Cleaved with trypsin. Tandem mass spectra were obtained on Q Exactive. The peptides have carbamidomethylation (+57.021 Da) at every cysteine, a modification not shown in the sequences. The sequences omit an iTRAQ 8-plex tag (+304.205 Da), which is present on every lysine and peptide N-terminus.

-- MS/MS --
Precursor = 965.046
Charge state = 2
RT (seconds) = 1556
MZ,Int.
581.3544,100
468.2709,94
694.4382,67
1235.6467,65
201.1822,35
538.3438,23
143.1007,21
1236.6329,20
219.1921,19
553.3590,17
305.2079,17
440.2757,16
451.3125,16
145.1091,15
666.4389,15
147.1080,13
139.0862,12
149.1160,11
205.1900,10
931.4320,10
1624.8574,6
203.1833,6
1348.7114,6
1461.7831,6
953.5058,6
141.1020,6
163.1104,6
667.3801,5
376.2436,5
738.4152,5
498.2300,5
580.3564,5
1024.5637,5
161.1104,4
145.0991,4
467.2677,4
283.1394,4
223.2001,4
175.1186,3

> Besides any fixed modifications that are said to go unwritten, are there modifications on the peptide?
Modifications to report: none.

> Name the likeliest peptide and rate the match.
1. YLIPNASQAESK, probability 0.99

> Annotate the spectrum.
internal PNA: 283.1394
tag ion: 305.2079
a1: 440.2757
y1: 451.3125
b1: 468.2709
y2: 538.3438
a2: 553.3590
b2: 581.3544
a3: 666.4389
y3: 667.3801
b3: 694.4382
y4: 738.4152
y6: 953.5058
y7: 1024.5637
y9: 1235.6467
y10: 1348.7114
y11: 1461.7831

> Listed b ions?
b1, b2 and b3.